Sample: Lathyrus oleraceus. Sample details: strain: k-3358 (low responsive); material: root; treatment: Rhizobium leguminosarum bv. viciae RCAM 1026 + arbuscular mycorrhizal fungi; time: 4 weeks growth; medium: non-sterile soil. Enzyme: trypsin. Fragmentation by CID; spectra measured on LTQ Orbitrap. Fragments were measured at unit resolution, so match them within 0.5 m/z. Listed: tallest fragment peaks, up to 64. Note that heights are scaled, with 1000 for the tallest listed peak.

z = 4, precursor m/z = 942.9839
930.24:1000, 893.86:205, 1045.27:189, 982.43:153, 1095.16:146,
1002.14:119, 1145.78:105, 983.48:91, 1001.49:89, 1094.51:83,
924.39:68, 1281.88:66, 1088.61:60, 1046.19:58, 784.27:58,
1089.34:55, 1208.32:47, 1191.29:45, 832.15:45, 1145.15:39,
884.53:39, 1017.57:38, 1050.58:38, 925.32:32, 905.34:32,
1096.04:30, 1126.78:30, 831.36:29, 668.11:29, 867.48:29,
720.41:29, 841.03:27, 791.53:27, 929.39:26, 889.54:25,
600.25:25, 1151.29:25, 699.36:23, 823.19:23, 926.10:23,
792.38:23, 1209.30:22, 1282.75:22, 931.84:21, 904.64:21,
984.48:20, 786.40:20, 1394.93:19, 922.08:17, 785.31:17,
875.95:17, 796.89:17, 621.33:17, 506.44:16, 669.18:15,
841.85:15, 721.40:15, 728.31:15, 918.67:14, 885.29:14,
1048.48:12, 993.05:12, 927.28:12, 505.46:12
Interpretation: VVHGIDVFDPKFNIVSPGADQTIYFPYTETSRR [0.99]
PTMs: none
Chemical formula: C173H258N44O51
Calculated monoisotopic mass: 3767.8948 Da
Precursor mass error: +3.1 ppm
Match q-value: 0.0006
Measured neutral mass: 3767.906 Da
Residues the ladder does not order: V1-V7, P10-K11, P17-R33
Interpreted peaks: b7 720.41, b7 isotope 721.40, b14++ 791.53, b15++ 841.03, b8 867.48, b16++ 884.53, y24+++ 930.24, b9 982.43, b9 isotope 983.48, y17++ 1001.49, y18++ 1045.27, y19++ 1094.51, y20++ 1151.29, y21++ 1208.32, y22++ 1281.88